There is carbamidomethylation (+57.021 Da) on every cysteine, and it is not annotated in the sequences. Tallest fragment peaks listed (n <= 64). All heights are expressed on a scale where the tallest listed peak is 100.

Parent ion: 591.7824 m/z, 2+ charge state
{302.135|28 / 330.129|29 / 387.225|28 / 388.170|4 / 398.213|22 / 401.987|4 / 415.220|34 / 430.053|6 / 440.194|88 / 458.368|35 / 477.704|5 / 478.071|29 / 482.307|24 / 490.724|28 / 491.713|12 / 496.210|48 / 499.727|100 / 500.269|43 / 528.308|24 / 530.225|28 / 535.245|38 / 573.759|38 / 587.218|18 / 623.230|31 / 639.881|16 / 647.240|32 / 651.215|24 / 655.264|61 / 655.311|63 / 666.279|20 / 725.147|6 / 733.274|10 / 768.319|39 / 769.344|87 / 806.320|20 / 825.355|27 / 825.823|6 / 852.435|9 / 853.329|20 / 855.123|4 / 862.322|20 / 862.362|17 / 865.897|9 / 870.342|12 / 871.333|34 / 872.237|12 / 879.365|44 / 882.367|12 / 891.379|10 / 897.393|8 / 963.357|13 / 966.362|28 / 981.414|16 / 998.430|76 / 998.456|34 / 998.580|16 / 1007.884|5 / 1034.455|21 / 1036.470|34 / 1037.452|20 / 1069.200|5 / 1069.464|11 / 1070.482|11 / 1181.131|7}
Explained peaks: 655.26 y4, 897.39 y6 +EL, 998.43 y7 +T, 499.73 y7++, 1069.46 y8 +A, 535.25 y8++, 415.22 b4, 528.31 b5 +L, 1036.47 b8 +Y(ph)HQ, 879.37 y6-H2O, 440.19 y6-H2O++, 981.41 y7-NH3, 490.72 y7-H2O++, 387.23 a4, 302.14 int(ATE), 587.22 int(TELY(ph)), 623.23 int(ELY(ph)H)
Peptide matches:
#1 LATELY(ph)HQK	very strong, 99%
Modifications: phosphorylation on Y6; Calculated mass: 1181.5482 Da; Backbone bonds with an ion: 6 of 8; Species: Homo sapiens; Measured neutral mass: 1181.550 Da

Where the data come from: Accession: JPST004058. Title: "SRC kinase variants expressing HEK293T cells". This one is from Homo sapiens. Conditions of this sample: strain: HEK293T; material: cell lysate; extract: TiO2 phosphopeptide enrichment. Proteins were cut into peptides with trypsin.